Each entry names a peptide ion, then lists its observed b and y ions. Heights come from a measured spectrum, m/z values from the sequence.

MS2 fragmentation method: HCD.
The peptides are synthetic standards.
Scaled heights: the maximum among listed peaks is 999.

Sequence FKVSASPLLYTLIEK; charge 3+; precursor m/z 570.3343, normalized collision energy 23
147.113	60	y1
276.171	60	b2
302.189	20	y5++
310.674	30	b6++
359.200	649	b7++
375.239	10	b3
383.721	300	y6++
389.239	110	y3
415.742	340	b8++
440.263	280	y7++
462.271	10	b4
472.284	340	b9++
502.324	130	y4
533.308	50	b5
545.331	460	y9++
553.816	60	b10++
588.847	30	y10++
603.371	420	y5
620.340	310	b6
660.882	10	b12++
717.393	60	b7
766.435	999	y6
830.477	539	b8
879.519	470	y7
943.561	150	b9
992.603	60	y8
1089.655	20	y9

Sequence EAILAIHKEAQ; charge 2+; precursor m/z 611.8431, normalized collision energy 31
147.076	330	y1
201.087	999	b2
218.114	160	y2
306.659	40	y5++
314.171	919	b3
347.156	20	y3
363.201	80	y6++
398.719	140	y7++
427.255	180	b4
455.261	440	y8++
475.251	430	y4
498.292	270	b5
503.290	60	b9++
511.803	350	y9++
538.809	190	b10++
547.322	100	y10++
725.394	559	y6
748.435	40	b7
796.431	959	y7
909.515	719	y8
1005.573	90	b9
1022.599	110	y9
1076.610	150	b10

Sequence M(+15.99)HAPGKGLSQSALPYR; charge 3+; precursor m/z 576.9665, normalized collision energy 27
175.119	83	y1
285.102	555	b2
356.139	500	b3
404.710	83	b8++
435.235	389	y3
448.226	28	b9++
512.256	55	b10++
546.296	55	y10++
548.319	194	y4
555.772	55	b11++
591.290	83	b12++
610.343	55	y11++
619.356	194	y5
638.854	55	y12++
647.832	55	b13++
687.380	999	y13++
706.388	333	y6
722.899	638	y14++
791.428	55	y15++
808.413	28	b8
834.447	111	y7
921.479	139	y8
1091.584	55	y10

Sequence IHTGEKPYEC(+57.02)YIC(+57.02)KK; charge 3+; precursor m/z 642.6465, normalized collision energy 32
147.113	180	y1
251.150	999	b2
275.208	80	y2
352.198	80	b3
435.238	160	y3
528.261	20	b9++
538.262	40	b5
548.323	70	y4
582.265	20	y8++
608.277	40	b10++
630.791	170	y9++
666.357	30	b6
689.808	50	b11++
694.839	120	y10++
711.386	60	y5
746.350	20	b12++
759.360	30	y11++
787.871	170	y12++
838.395	739	y13++
871.416	150	y6
890.413	20	b14++
906.924	50	y14++
1000.459	140	y7
1055.516	30	b9
1163.522	60	y8
1260.575	420	y9

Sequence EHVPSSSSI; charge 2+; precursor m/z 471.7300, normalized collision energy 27
132.102	569	y1
219.134	579	y2
267.109	280	b2
275.635	20	b5++
306.166	40	y3
319.151	10	b6++
366.177	999	b3
406.183	10	b8++
550.262	70	b5
577.283	50	y6
637.294	100	b6
724.326	190	b7
811.358	270	b8

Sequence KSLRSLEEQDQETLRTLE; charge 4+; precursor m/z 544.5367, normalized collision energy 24
148.060	689	y1
261.145	70	y2
316.192	30	y5++
343.221	20	b6++
357.865	40	b9+++
362.192	20	y3
366.716	150	y6++
396.207	120	b10+++
407.743	90	b7++
431.237	30	y7++
438.893	90	b11+++
472.264	180	b8++
481.907	210	b12+++
515.590	100	b13+++
518.293	260	y4
536.293	769	b9++
593.807	999	b10++
605.318	140	b15+++
616.310	10	y15+++
631.377	539	y5
639.001	659	b16+++
657.836	739	b11++
676.695	360	b17+++
722.357	390	b12++
732.425	879	y6
772.881	90	b13++
829.423	20	b14++
861.468	370	y7
957.998	60	b16++

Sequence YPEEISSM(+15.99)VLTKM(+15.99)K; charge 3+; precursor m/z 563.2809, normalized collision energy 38
147.113	419	y1
261.123	354	b2
294.148	935	y2
318.691	161	y5++
368.225	97	y6++
390.166	129	b3
422.243	387	y3
441.743	97	y7++
485.259	97	y8++
519.209	354	b4
523.291	999	y4
528.775	258	y9++
585.317	129	y10++
632.293	161	b5
636.375	774	y5
649.838	161	y11++
714.360	129	y12++
719.325	97	b6
735.443	354	y6
762.886	64	y13++
806.357	64	b7
882.479	64	y7
953.392	32	b8
969.511	64	y8
1056.543	193	y9
1169.627	64	y10